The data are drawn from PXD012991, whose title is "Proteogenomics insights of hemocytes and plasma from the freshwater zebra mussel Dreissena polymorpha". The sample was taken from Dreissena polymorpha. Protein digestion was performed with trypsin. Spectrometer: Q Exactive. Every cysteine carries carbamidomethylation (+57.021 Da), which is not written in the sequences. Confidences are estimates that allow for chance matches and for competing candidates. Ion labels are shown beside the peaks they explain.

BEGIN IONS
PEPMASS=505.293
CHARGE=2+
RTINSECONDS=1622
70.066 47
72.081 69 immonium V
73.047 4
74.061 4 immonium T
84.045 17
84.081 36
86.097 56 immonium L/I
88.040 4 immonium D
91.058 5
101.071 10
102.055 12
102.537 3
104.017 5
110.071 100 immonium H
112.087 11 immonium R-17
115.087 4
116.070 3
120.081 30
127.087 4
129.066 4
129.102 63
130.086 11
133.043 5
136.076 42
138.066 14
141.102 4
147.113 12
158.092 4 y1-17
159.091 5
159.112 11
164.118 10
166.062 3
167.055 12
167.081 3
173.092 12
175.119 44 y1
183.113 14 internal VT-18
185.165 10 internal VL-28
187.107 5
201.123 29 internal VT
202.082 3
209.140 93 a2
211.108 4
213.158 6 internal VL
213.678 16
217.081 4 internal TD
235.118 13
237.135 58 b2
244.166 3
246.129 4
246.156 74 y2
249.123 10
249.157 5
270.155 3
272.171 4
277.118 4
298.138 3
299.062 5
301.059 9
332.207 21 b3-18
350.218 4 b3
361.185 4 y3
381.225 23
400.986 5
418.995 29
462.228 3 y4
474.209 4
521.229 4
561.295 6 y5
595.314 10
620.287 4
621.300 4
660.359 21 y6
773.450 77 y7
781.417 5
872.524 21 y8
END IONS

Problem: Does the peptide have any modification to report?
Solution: No, nothing to report.

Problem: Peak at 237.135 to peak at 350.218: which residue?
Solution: Observed 113.083, residue mass 113.084, matched to leucine or isoleucine (L/I).

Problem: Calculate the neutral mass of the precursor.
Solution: 1008.571 Da, where the mass equals 2 times (m/z − 1.00728).

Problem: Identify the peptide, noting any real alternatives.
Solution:
* HVLVVTDAR (confidence 99%)

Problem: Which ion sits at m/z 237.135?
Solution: m/z 237.135 is labelled b2, which refers to the first 2 residues (HV), charge 1+.

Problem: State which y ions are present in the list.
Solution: y1, y2, y3, y4, y5, y6, y7 and y8.

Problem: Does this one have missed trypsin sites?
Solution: No site was missed.

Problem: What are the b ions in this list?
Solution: b2 and b3.